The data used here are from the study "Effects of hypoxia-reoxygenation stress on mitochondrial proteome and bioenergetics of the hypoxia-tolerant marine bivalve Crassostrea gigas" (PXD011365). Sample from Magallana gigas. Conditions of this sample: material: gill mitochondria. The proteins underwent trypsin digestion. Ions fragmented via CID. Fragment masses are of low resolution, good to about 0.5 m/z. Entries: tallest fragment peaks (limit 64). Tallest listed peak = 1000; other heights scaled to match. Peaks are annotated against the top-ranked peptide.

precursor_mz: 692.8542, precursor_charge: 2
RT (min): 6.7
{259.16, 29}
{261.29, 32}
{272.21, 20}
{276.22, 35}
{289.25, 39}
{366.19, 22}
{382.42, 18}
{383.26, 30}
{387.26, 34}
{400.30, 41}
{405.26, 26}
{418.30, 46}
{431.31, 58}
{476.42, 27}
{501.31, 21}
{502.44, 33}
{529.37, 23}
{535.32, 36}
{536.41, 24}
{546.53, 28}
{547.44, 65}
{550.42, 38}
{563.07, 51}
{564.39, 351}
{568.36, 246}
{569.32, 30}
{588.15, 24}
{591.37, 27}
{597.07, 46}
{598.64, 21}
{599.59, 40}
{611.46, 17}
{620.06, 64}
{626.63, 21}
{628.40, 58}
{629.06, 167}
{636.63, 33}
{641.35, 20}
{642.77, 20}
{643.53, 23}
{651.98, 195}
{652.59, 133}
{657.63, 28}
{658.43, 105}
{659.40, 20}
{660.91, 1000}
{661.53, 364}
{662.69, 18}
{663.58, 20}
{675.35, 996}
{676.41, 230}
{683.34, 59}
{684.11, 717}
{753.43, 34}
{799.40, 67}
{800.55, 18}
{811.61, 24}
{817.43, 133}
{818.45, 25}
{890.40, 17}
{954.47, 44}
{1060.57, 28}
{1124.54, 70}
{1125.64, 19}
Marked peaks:
- 261.29: y3
- 431.31: y5
- 568.36: y6
- 569.32: y6 isotope
- 683.34: y7
- 684.11: p-H2O^2
- 799.40: b7-H2O
- 800.55: b7-H2O isotope
- 811.61: y8
- 817.43: b7
- 818.45: b7 isotope
- 954.47: b8
- 1124.54: b10
- 1125.64: b10 isotope
Potential peptides:
1. LGQQM(ox)KDHGIGGK, probability 0.99
Modifications: oxidation on M5
Elemental formula: C57H97N19O19S
Calculated monoisotopic mass: 1383.6929 Da
Mass error: +0.7 ppm
Intensity explained: 24%
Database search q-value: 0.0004
Neutral mass: 1383.694 Da
Order not shown by the fragments: L1-M5, G9-I10, G11-K13